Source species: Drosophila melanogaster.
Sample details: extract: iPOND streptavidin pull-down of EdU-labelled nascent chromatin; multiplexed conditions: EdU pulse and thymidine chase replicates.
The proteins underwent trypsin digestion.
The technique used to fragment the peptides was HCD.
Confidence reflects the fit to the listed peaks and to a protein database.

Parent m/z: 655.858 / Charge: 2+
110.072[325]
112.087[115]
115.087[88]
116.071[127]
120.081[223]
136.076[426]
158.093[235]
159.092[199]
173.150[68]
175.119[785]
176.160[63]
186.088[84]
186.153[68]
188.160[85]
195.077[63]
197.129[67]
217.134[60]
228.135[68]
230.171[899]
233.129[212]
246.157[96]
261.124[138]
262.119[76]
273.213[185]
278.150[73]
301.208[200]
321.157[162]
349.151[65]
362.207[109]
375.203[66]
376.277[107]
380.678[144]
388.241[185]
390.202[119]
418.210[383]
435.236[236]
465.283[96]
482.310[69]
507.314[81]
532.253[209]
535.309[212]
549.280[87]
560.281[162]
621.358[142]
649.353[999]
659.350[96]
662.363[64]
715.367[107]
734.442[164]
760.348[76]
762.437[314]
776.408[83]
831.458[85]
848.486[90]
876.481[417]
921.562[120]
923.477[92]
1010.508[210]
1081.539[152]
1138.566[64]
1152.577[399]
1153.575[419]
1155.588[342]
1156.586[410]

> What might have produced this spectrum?
(tmt)-ASFNINPYR
How sure: 99%

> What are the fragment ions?
- 112.087: imm(R-NH3)
- 120.081: imm(F)
- 136.076: imm(Y)
- 158.093: y1-NH3+
- 175.119: y1+
- 228.135: int. NI
- 230.171: cleaved tag
- 233.129: int. PY-CO
- 261.124: int. PY
- 262.119: int. FN
- 273.213: a1+
- 301.208: b1+
- 321.157: y2-NH3+
- 349.151: int. SFN
- 375.203: int. FNI
- 388.241: b2+
- 418.210: y3-NH3+
- 435.236: y3+
- 507.314: a3+
- 532.253: y4-NH3+
- 535.309: b3+
- 549.280: y4+
- 621.358: a4+
- 649.353: b4+
- 662.363: y5+
- 734.442: a5+
- 762.437: b5+
- 776.408: y6+
- 848.486: a6+
- 876.481: b6+
- 923.477: y7+
- 1010.508: y8+

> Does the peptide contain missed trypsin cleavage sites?
It has none.

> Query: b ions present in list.
b1, b2, b3, b4, b5 and b6.

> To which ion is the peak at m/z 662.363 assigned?
The annotation at m/z 662.363 is y5+, which stands for the last 5 residues (INPYR), charge 1+.